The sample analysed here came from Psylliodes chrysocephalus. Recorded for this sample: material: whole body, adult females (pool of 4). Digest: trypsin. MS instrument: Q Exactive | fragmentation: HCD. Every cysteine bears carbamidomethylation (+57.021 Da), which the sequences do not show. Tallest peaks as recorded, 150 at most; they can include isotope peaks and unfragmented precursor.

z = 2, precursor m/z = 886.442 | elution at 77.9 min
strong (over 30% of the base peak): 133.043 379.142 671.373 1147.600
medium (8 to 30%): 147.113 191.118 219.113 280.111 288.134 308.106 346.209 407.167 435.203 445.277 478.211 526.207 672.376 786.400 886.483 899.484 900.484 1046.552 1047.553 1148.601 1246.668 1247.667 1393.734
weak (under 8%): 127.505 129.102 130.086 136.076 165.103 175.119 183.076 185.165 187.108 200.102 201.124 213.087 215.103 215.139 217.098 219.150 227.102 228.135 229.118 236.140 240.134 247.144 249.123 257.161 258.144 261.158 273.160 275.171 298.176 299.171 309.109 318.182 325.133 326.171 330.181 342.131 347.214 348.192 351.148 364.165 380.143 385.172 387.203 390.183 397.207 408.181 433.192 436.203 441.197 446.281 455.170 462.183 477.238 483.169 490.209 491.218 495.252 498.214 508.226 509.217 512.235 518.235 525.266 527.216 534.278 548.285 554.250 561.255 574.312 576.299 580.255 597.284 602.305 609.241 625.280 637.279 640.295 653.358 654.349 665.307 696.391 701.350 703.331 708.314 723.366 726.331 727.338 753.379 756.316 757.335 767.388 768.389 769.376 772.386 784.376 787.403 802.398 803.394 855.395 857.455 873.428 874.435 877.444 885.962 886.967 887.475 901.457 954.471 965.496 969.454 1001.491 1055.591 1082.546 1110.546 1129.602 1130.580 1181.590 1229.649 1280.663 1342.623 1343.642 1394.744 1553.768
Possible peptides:
- AFCFVTFLDPEVAQK 99%
Formula: C83H122N18O23S | Bond coverage: 12 of 14 | Organism: Psylliodes chrysocephalus | Observed mass: 1770.869 Da
Fragment ions: y(1)-18 at 129.10, y(1)-17 at 130.09, imm C(cam) at 133.04, y(1) at 147.11, a(2) at 191.12, int(AQ) at 200.10, int(VT) at 201.12, int(DP) at 213.09, b(2) at 219.11, int(FV-28) at 219.15, int(PE) at 227.10, int(LD) at 229.12, int(FV) at 247.14, int(TF) at 249.12, y(2)-18 at 257.16, y(2)-17 at 258.14, int(FL) at 261.16, y(2) at 275.17, int(FC-28) at 280.11, int(VAQ) at 299.17, int(FC) at 308.11, int(FC) 13C at 309.11, int(LDP) at 326.17, int(FVT-18) at 330.18, int(DPE) at 342.13, y(3) at 346.21, y(3) 13C at 347.21, int(FVT) at 348.19, a(3) at 351.15, b(3) at 379.14, b(3) 13C at 380.14, int(PEVA) at 397.21, int(DPEV) at 441.20, y(4) at 445.28, y(4) 13C at 446.28, a(4) at 498.21, int(CFVT) at 508.23, int(PEVAQ) at 525.27, b(4) at 526.21, b(4) 13C at 527.22, a(5) at 597.28, b(5) at 625.28, y(6)-18 at 653.36, y(6)-17 at 654.35, y(6) at 671.37, y(6) 13C at 672.38, b(6)-18 at 708.31, b(6) at 726.33, b(6) 13C at 727.34, y(7)-18 at 768.39, y(7)-17 at 769.38, y(7) at 786.40, y(7) 13C at 787.40, y(8) at 899.48, y(8) 13C at 900.48, y(9) at 1046.55, y(9) 13C at 1047.55, y(10)-17 at 1130.58, y(10) at 1147.60, y(10) 13C at 1148.60, y(11)-17 at 1229.65, y(11) at 1246.67, y(11) 13C at 1247.67, y(12) at 1393.73, y(12) 13C at 1394.74, y(13) at 1553.77